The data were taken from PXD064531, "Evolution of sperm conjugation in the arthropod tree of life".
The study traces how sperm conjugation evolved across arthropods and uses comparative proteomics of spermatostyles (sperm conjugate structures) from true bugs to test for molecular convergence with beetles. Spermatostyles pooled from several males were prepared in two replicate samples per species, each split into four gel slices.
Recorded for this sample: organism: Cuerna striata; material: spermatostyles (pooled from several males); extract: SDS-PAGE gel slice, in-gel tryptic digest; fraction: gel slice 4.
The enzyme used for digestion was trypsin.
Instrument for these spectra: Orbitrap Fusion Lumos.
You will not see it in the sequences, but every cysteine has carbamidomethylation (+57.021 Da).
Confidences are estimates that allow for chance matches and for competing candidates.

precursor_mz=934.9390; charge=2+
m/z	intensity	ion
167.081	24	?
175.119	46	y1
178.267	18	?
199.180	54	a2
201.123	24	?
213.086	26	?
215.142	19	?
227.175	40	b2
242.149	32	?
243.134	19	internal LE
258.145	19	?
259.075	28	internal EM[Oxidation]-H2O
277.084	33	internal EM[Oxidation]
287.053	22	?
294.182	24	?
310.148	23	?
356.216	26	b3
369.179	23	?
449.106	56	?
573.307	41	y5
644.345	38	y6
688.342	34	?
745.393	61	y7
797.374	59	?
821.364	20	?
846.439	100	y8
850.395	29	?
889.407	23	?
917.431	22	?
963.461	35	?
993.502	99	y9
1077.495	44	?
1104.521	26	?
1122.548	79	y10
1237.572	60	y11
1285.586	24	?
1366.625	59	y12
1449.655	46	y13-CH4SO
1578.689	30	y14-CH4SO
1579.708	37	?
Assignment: LLEM[Oxidation]EDEFTTANGLNR (prob. 0.99)
Calculated monoisotopic mass: 1867.8622 Da
Error: +0.7 ppm
Intensity explained: 57%
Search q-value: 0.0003
Protein match: Uncharacterized protein (g.15525, A0A1B6F860)
Protein positions: 51-66
Residues whose order the peaks leave open: N12-N15